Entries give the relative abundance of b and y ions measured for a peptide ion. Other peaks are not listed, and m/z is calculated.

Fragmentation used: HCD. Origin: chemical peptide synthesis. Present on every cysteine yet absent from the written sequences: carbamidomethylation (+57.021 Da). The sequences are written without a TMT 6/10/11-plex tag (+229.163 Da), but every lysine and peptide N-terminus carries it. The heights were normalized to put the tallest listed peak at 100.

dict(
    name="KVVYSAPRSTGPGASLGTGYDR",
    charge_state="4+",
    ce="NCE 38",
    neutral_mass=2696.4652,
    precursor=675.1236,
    peaks=[(175.119, 100, "y(1)"), (290.146, 5, "y(2)"), (294.218, 38, "b(1)++"), (343.752, 44, "b(2)++"), (393.286, 49, "b(3)++"), (453.209, 3, "y(3)"), (453.955, 9, "b(8)+++"), (474.818, 16, "b(4)++"), (482.966, 3, "b(9)+++"), (510.231, 16, "y(4)"), (518.334, 25, "b(5)++"), (535.656, 7, "b(11)+++"), (547.267, 5, "y(11)++"), (553.852, 39, "b(6)++"), (568.007, 2, "b(12)+++"), (575.778, 2, "y(12)++"), (587.014, 12, "b(13)+++"), (602.379, 4, "b(7)++"), (610.693, 22, "b(14)+++"), (611.278, 10, "y(5)"), (639.703, 39, "b(15)+++"), (668.300, 58, "y(6)"), (677.398, 10, "b(16)+++"), (686.497, 4, "b(2)"), (696.405, 21, "b(17)+++"), (730.088, 4, "b(18)+++"), (749.095, 4, "b(19)+++"), (781.384, 17, "y(7)"), (796.395, 5, "y(16)++"), (802.980, 6, "b(11)++"), (831.913, 4, "y(17)++"), (841.792, 14, "b(21)+++"), (868.416, 18, "y(8)"), (875.429, 9, "y(18)++"), (880.017, 8, "b(13)++"), (915.536, 8, "b(14)++"), (939.453, 6, "y(9)"), (948.628, 2, "b(4)"), (956.961, 21, "y(19)++"), (959.052, 20, "b(15)++"), (996.474, 10, "y(10)"), (1006.495, 11, "y(20)++"), (1015.594, 3, "b(16)++"), (1044.104, 5, "b(17)++"), (1056.029, 9, "y(21)++"), (1093.527, 12, "y(11)"), (1106.697, 4, "b(6)"), (1150.549, 6, "y(12)"), (1251.596, 4, "y(13)"), (1338.628, 3, "y(14)")]
)

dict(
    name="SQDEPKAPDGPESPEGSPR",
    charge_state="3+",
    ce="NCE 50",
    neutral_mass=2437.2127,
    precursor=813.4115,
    peaks=[(175.119, 25, "y(1)"), (272.172, 24, "y(2)"), (317.202, 26, "b(1)"), (359.204, 5, "y(3)"), (416.225, 35, "y(4)"), (445.261, 17, "b(2)"), (545.268, 2, "y(5)"), (560.288, 100, "b(3)"), (572.324, 12, "b(6)++"), (607.843, 3, "b(7)++"), (642.321, 16, "y(6)"), (689.330, 32, "b(4)"), (713.883, 6, "b(9)++"), (729.353, 23, "y(7)"), (786.383, 5, "b(5)"), (858.395, 2, "y(8)"), (955.448, 5, "y(9)"), (1012.469, 47, "y(10)"), (1127.496, 2, "y(11)"), (1224.549, 4, "y(12)"), (1295.586, 2, "y(13)")]
)

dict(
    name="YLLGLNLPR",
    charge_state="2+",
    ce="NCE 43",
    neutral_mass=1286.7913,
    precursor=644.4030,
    peaks=[(175.119, 87, "y(1)"), (272.172, 62, "y(2)"), (385.256, 30, "y(3)"), (393.234, 100, "b(1)"), (499.299, 11, "y(4)"), (506.318, 72, "b(2)"), (612.383, 6, "y(5)"), (619.402, 45, "b(3)"), (669.404, 38, "y(6)"), (676.423, 95, "b(4)"), (782.488, 46, "y(7)"), (789.507, 45, "b(5)"), (895.572, 35, "y(8)"), (903.550, 82, "b(6)"), (1016.634, 7, "b(7)"), (1113.687, 5, "b(8)")]
)

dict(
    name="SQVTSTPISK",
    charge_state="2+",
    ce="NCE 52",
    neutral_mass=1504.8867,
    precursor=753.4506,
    peaks=[(317.202, 100, "b(1)"), (376.276, 21, "y(1)"), (445.261, 94, "b(2)"), (463.308, 27, "y(2)"), (544.329, 24, "b(3)"), (576.392, 4, "y(3)"), (645.377, 14, "b(4)"), (673.445, 9, "y(4)"), (732.409, 7, "b(5)"), (774.492, 1, "y(5)"), (833.457, 2, "b(6)")]
)

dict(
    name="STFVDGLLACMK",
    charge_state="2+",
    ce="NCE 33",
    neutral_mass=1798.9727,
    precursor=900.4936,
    peaks=[(317.202, 38, "b(1)"), (376.276, 78, "y(1)"), (418.250, 35, "b(2)"), (507.316, 27, "y(2)"), (565.318, 46, "b(3)"), (664.387, 30, "b(4)"), (667.347, 42, "y(3)"), (738.384, 47, "y(4)"), (779.414, 100, "b(5)"), (836.435, 21, "b(6)"), (851.468, 30, "y(5)"), (949.519, 29, "b(7)"), (964.552, 5, "y(6)"), (1021.574, 63, "y(7)"), (1062.603, 19, "b(8)"), (1133.640, 12, "b(9)"), (1136.600, 24, "y(8)"), (1235.669, 11, "y(9)"), (1293.671, 5, "b(10)"), (1382.737, 6, "y(10)"), (1424.712, 3, "b(11)"), (1483.785, 4, "y(11)")]
)

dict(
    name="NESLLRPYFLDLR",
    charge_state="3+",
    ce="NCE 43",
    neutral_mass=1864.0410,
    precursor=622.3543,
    peaks=[(175.119, 29, "y(1)"), (288.203, 100, "y(2)"), (344.213, 5, "b(1)"), (403.230, 1, "y(3)"), (471.782, 5, "b(6)++"), (473.256, 9, "b(2)"), (516.314, 1, "y(4)"), (560.288, 17, "b(3)"), (601.840, 4, "b(8)++"), (663.382, 2, "y(5)"), (673.372, 15, "b(4)"), (675.374, 5, "b(9)++"), (696.904, 1, "y(11)++"), (731.916, 2, "b(10)++"), (786.456, 5, "b(5)"), (789.430, 17, "b(11)++"), (826.446, 2, "y(6)"), (923.499, 11, "y(7)"), (1349.741, 2, "b(9)")]
)

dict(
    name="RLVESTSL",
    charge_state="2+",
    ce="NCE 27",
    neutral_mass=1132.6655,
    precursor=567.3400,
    peaks=[(132.102, 24, "y(1)"), (219.134, 77, "y(2)"), (320.182, 9, "y(3)"), (364.237, 53, "b(4)++"), (386.271, 14, "b(1)"), (407.753, 17, "b(5)++"), (458.277, 42, "b(6)++"), (501.793, 100, "b(7)++"), (598.424, 6, "b(3)"), (727.466, 8, "b(4)"), (915.546, 14, "b(6)"), (1002.578, 8, "b(7)")]
)

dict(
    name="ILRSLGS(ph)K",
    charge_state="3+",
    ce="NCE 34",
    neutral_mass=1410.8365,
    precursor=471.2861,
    peaks=[(306.723, 86, "b(3)++"), (343.254, 54, "b(1)"), (350.239, 31, "b(4)++"), (376.276, 100, "y(1)"), (406.781, 20, "b(5)++"), (435.292, 44, "b(6)++"), (456.338, 26, "b(2)"), (543.274, 8, "y(2)"), (600.296, 6, "y(3)")]
)

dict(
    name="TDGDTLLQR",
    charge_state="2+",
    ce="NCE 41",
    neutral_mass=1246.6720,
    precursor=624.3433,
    peaks=[(175.119, 93, "y(1)"), (303.178, 14, "y(2)"), (331.218, 14, "b(1)"), (416.262, 11, "y(3)"), (446.245, 40, "b(2)"), (503.266, 10, "b(3)"), (529.346, 10, "y(4)"), (618.293, 100, "b(4)"), (630.393, 83, "y(5)"), (719.341, 85, "b(5)"), (745.420, 3, "y(6)"), (802.442, 52, "y(7)"), (832.425, 46, "b(6)"), (917.469, 13, "y(8)"), (945.509, 11, "b(7)")]
)

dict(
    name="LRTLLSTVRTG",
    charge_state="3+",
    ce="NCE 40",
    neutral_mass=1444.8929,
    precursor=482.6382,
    peaks=[(177.087, 21, "y(2)"), (250.181, 32, "b(2)++"), (300.705, 10, "b(3)++"), (333.188, 9, "y(3)"), (343.254, 27, "b(1)"), (357.247, 5, "b(4)++"), (413.789, 7, "b(5)++"), (432.257, 15, "y(4)"), (457.305, 15, "b(6)++"), (507.829, 49, "b(7)++"), (533.304, 24, "y(5)"), (557.363, 19, "b(8)++"), (620.336, 100, "y(6)"), (713.487, 3, "b(4)"), (733.420, 44, "y(7)"), (846.504, 13, "y(8)"), (913.603, 3, "b(6)"), (947.552, 13, "y(9)"), (1014.651, 5, "b(7)")]
)

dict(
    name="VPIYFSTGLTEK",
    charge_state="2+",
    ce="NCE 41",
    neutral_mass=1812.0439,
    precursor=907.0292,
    peaks=[(329.239, 100, "b(1)"), (376.276, 46, "y(1)"), (426.291, 13, "b(2)"), (505.318, 19, "y(2)"), (539.375, 14, "b(3)"), (606.366, 26, "y(3)"), (702.439, 8, "b(4)"), (719.450, 6, "y(4)"), (776.472, 15, "y(5)"), (849.507, 2, "b(5)"), (877.519, 10, "y(6)"), (936.539, 2, "b(6)"), (964.551, 12, "y(7)"), (1094.608, 2, "b(8)"), (1111.620, 7, "y(8)"), (1274.683, 5, "y(9)"), (1484.820, 4, "y(11)")]
)

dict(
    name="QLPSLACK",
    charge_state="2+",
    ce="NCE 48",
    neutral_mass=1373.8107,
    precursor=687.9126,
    peaks=[(358.229, 100, "b(1)"), (376.276, 13, "y(1)"), (471.313, 17, "b(2)"), (536.306, 13, "y(2)"), (568.366, 1, "b(3)"), (607.344, 9, "y(3)"), (655.398, 4, "b(4)"), (720.428, 3, "y(4)"), (768.482, 1, "b(5)"), (807.460, 3, "y(5)"), (904.512, 5, "y(6)")]
)

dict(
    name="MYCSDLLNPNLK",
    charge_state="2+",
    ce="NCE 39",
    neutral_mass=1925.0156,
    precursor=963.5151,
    peaks=[(361.211, 49, "b(1)"), (376.276, 49, "y(1)"), (489.360, 23, "y(2)"), (524.274, 24, "b(2)"), (603.403, 8, "y(3)"), (684.305, 16, "b(3)"), (700.456, 100, "y(4)"), (771.337, 7, "b(4)"), (814.498, 24, "y(5)"), (886.364, 96, "b(5)"), (927.582, 8, "y(6)"), (999.448, 44, "b(6)"), (1040.667, 9, "y(7)"), (1112.532, 29, "b(7)"), (1155.693, 2, "y(8)"), (1226.575, 35, "b(8)"), (1242.725, 2, "y(9)"), (1402.756, 2, "y(10)"), (1437.670, 4, "b(10)"), (1550.754, 2, "b(11)"), (1565.819, 2, "y(11)")]
)